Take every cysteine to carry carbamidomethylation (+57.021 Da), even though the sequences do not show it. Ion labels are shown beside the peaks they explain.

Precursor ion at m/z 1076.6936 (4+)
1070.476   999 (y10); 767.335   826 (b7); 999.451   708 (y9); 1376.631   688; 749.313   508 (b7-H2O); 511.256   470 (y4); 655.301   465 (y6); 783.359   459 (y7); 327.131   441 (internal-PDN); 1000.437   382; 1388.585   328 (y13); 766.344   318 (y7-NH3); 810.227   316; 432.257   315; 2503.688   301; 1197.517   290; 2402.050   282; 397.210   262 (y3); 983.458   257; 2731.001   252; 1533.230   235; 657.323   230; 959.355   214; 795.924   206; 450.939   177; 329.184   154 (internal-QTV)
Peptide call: DGEHQTVM[Oxidation]M[Oxidation]GWTGDNGDPDNFFATLFSCAASEQGSNYSK
Match confidence: 60%
Competing matches: something unlisted (40%)
Neutral mass: 4302.745 Da

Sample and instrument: The sample: organism: Bacillus sp. Proteolysis: trypsin.